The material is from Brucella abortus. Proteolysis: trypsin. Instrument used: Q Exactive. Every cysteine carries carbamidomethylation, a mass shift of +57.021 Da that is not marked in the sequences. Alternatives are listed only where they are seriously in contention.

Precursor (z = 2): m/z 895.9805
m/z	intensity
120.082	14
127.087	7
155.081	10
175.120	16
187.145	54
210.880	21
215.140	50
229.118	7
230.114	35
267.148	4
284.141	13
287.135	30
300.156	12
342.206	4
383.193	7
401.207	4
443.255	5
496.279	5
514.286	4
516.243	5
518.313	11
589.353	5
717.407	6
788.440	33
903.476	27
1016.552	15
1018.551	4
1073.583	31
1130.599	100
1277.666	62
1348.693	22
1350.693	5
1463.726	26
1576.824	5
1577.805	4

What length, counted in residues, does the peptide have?
17 residues in total.

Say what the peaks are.
175.120 y1 +R; 518.313 y4 +MLV; 589.353 y5 +A; 717.407 y6 +Q; 788.440 y7 +A; 903.476 y8 +D; 1016.552 y9 +L; 1073.583 y10 +G; 1130.599 y11 +G; 1277.666 y12 +F; 1348.693 y13 +A; 1463.726 y14 +D; 1576.824 y15 +L; 215.140 b2 +TL; 443.255 b4 +LD; 514.286 b5 +A; 496.279 b5-H2O; 187.145 a2; 229.118 internal LD; 300.156 internal LDA; 342.206 internal LLD; 120.082 imm(F)

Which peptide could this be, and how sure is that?
TLLDAFGGLDAQAMLVR (prob. 0.99)

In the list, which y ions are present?
y1, y4, y5, y6, y7, y8, y9, y10, y11, y12, y13, y14 and y15.